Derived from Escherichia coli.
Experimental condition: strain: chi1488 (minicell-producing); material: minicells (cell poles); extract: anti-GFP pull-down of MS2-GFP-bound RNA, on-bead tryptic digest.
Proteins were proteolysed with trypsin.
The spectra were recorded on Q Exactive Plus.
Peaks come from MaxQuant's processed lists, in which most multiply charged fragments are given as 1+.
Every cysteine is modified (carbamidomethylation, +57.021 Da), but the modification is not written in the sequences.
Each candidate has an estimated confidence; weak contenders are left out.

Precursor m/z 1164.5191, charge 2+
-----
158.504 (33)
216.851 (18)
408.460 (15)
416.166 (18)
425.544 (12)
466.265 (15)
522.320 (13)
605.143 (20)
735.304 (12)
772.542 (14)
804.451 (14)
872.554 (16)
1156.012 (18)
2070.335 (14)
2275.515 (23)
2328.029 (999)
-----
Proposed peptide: AMSDDEPKQDKTSQDADFTAK [0.60]
Measured neutral mass: 2327.024 Da
Peak assignments: 466.27 is y4 | 1156.01 is precursor-NH3++ | 2328.03 is precursor